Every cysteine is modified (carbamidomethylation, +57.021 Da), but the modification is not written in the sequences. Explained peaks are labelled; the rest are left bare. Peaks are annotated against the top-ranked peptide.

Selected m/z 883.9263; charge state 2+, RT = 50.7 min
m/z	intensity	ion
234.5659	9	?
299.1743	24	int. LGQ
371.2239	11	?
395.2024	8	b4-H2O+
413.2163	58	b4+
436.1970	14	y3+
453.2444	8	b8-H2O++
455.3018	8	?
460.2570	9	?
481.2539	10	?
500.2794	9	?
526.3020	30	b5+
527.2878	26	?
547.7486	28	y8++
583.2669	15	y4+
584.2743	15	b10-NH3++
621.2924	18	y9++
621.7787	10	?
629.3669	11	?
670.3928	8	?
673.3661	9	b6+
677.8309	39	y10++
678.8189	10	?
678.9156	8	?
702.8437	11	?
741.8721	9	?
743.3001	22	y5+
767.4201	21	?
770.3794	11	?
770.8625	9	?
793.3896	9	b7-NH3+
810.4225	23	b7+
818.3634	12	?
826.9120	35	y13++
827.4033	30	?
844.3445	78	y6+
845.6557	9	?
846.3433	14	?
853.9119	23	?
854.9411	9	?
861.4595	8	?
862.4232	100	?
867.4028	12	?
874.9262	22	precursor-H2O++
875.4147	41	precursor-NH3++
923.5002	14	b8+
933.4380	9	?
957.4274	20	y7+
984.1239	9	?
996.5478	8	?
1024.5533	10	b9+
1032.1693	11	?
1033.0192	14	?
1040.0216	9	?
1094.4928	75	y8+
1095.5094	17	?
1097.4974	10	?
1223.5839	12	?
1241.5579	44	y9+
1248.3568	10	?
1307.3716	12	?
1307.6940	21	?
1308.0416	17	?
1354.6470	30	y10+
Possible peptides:
1. (+43.01)-ALGQLFHITCFTCR (0.85)
Elemental formula: C77H119N23O21S2
Bonds covered: 9 of 13
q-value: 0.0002
Neutral mass: 1765.838 Da
Stretches of unproven order: L2-Q4, T12-R14

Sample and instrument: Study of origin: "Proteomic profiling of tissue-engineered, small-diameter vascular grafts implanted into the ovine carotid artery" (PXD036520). The sample analysed here came from Ovis aries. Enzyme: trypsin. Instrument used: timsTOF Pro.